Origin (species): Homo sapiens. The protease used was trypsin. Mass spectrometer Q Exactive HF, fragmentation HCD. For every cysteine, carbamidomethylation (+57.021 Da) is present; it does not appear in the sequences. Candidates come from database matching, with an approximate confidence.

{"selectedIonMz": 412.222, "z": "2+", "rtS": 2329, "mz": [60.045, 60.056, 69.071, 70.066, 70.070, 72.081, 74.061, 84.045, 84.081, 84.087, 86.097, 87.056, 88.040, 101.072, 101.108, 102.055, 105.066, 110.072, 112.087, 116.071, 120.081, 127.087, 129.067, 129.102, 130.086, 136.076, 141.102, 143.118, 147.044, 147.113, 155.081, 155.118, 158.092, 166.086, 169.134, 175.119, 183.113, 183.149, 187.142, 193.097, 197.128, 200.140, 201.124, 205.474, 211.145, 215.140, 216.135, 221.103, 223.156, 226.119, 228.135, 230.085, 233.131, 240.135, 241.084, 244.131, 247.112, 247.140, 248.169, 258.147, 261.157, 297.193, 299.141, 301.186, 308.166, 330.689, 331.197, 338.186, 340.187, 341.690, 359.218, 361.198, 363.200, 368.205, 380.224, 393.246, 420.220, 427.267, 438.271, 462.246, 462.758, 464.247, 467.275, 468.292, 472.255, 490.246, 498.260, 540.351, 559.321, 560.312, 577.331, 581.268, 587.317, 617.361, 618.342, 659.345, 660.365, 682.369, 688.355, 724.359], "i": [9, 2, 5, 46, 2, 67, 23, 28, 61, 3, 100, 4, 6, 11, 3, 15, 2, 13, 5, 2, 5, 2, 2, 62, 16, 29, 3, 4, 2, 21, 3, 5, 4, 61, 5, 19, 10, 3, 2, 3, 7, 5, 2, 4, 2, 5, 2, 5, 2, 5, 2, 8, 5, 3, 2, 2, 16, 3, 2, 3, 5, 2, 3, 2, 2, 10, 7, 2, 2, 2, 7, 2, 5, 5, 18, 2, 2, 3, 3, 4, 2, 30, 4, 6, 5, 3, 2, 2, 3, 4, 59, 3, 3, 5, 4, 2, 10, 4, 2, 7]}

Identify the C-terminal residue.
Arginine, R.

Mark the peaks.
{"60.045": "immonium S", "72.081": "immonium V", "74.061": "immonium T", "86.097": "immonium L/I", "112.087": "immonium R-NH3", "158.092": "y1-NH3", "175.119": "y1", "183.113": "b2-CH4SO", "247.112": "b2", "363.200": "y3", "380.224": "p-CH4SO²⁺", "464.247": "y4", "559.321": "y5-H2O", "560.312": "y5-NH3", "577.331": "y5", "660.365": "y6-CH4SO", "724.359": "y6"}

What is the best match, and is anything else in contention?
VM(ox)ITTSR
Estimated probability: 99%